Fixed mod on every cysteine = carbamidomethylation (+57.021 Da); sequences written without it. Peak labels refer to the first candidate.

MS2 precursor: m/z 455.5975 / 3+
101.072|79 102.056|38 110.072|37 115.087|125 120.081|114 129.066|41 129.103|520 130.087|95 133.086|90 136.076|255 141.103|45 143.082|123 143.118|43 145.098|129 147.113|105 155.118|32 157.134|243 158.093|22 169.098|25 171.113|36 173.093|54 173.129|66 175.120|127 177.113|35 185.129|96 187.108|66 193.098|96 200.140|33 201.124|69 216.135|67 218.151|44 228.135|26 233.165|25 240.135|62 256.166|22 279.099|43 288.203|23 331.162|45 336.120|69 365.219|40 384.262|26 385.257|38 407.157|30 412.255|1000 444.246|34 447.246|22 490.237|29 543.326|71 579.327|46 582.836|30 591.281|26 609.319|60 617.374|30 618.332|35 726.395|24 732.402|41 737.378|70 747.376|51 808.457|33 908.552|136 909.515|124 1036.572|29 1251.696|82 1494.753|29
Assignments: y1 +K (147.113), y2 +A (218.151), y3 +F (365.219), y7 (808.457), y9 +DL (1036.572), y10++ +K (582.836), y11 +S (1251.696), b2 +IS (201.124), b4 +KD (444.246), y1-H2O (129.103), y1-NH3 (130.087), y2-H2O (200.140), a2 (173.129), immonium E (102.056), immonium F (120.081)
Call: ISKDLSEKVFAK
Match probability: 90%
Mods: none | Calculated monoisotopic mass: 1363.7711 Da | Precursor mass error: -0.3 ppm | Explained intensity: 25% | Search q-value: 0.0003 | Order not shown by the fragments: S6-V9

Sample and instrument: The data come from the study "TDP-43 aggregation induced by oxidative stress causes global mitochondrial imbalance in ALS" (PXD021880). The analysed material came from Mus musculus. Protein digestion was performed with trypsin. Data were collected on Q Exactive HF. Processing: isotope clusters collapsed and converted to charge 1; other peaks left as measured.